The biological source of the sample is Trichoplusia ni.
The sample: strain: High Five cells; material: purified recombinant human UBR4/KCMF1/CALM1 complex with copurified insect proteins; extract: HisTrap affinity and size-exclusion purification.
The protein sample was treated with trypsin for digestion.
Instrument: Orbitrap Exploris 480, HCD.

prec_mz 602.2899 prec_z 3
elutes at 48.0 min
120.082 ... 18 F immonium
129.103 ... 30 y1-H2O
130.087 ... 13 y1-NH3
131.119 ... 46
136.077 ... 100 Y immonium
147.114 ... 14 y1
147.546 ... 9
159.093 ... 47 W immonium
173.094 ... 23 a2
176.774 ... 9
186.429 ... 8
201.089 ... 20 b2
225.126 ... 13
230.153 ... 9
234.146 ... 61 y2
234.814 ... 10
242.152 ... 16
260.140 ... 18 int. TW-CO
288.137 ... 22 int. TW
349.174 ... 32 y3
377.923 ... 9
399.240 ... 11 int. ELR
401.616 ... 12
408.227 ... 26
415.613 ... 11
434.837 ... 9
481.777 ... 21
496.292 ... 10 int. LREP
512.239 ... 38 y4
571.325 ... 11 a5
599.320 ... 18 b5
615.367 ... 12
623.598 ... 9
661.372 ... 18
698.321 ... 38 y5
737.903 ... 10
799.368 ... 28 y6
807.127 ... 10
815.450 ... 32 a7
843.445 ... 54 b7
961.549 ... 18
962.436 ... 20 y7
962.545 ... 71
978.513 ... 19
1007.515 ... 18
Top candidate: AELREPFYTWYDSK
How sure: 99%
Other candidates: none
Molecular formula: C85H117N19O25 | Monoisotopic mass: 1803.8468 Da | Mass error: +0.6 ppm | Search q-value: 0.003 | Neutral mass: 1803.848 Da | Cleavage: one end was not made by the enzyme